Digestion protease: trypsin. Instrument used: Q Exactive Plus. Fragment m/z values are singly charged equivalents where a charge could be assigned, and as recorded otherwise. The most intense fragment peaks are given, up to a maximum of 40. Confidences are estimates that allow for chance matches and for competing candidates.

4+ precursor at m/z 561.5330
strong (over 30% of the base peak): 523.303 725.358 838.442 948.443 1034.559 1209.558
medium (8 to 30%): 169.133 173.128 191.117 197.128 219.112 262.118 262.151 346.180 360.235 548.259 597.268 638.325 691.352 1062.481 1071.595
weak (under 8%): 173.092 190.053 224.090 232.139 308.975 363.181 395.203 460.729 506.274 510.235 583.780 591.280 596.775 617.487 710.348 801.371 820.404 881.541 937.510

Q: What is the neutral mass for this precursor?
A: That works out to 2242.103 Da: (m/z − 1.00728) × 4.

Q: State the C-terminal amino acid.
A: Lysine, K.

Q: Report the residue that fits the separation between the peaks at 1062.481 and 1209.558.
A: The difference is 147.077, which corresponds to phenylalanine (F), residue mass 147.068.

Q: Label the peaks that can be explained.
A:
* 360.235 = y3
* 523.303 = y4
* 262.151 = y4++
* 638.325 = y5
* 725.358 = y6
* 363.181 = y6++
* 838.442 = y7
* 937.510 = y8
* 1034.559 = y9
* 710.348 = y18+++
* 262.118 = b2
* 948.443 = b8
* 1062.481 = b9
* 1209.558 = b10
* 506.274 = y4-NH3
* 596.775 = b10-NH3++
* 169.133 = int PV-CO
* 191.117 = int FA-CO
* 197.128 = int PV
* 219.112 = int FA

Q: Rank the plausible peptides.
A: (carb)-AFANNHHLNFPVLSDYGRK (very likely)

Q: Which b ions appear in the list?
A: b2, b8, b9 and b10.

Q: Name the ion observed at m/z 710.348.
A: m/z 710.348 is y18+++: the last 18 residues (FANNHHLNFPVLSDYGRK), charge 3+.